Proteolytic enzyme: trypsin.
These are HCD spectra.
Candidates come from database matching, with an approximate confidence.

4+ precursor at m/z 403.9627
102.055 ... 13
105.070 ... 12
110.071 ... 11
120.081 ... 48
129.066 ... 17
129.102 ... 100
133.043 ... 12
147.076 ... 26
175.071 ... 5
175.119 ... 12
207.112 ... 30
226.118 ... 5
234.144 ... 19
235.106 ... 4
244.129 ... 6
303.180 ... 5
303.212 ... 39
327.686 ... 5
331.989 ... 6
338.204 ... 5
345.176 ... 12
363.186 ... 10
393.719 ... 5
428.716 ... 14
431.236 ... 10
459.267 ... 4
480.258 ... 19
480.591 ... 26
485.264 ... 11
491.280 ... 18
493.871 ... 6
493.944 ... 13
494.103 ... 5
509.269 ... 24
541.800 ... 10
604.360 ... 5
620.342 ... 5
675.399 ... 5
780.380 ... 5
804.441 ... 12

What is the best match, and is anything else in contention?
SSFDKMIEAIKESK
Estimated confidence: firm

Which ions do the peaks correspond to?
234.144 -> y2+; 363.186 -> y3+; 491.280 -> y4+; 604.360 -> y5+; 675.399 -> y6+; 338.204 -> y6++; 804.441 -> y7+; 459.267 -> y8++; 431.236 -> y11+++; 480.258 -> y12+++; 509.269 -> y13+++; 175.071 -> b2+; 129.102 -> y1-H2O+; 345.176 -> y3-H2O+; 393.719 -> y7-H2O++; 147.076 -> a2+; 102.055 -> imm(E); 120.081 -> imm(F); 480.591 -> y12+++ isotope

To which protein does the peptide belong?
FACT complex subunit SPT16 (SUPT16H, Q9Y5B9), residues 116 to 129.

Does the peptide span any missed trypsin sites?
The sequence shows 2: after K5 and K11.